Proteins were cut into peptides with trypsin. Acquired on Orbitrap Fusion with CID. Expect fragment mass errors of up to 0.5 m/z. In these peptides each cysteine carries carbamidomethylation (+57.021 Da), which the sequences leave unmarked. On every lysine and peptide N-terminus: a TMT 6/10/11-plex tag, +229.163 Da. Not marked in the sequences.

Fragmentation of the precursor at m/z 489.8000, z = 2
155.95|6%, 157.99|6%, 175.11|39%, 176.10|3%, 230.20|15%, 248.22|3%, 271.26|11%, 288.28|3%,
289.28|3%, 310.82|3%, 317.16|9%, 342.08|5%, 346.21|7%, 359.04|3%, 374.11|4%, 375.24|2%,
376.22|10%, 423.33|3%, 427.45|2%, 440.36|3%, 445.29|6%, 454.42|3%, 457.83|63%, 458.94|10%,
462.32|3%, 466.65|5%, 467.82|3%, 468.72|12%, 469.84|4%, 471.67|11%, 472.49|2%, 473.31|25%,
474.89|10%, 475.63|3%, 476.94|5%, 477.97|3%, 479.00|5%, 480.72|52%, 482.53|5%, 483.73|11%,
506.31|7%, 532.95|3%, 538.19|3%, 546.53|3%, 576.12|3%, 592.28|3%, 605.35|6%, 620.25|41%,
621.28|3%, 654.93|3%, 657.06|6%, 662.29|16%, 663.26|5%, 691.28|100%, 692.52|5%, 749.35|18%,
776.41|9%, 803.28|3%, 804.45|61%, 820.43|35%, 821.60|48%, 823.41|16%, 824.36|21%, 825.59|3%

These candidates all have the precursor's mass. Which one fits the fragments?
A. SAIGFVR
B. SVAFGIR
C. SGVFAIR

Selected: C, SGVFAIR. For the b and y ions, the match counts are 5 for A, 6 for B and 12 for C.

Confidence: 0.99
Assignments:
b_5: 691.28
b_6: 804.45
precursor-H2O++: 480.72
b_4: 620.25
y_1: 175.11
b_3: 473.31
y_6: 662.29
b_1: 317.16
a_6: 776.41
a_2: 346.21
y_4: 506.31
y_5: 605.35
a_3: 445.29
y_6 13C: 663.26
b_2: 374.11
b_4 13C: 621.28
y_2: 288.28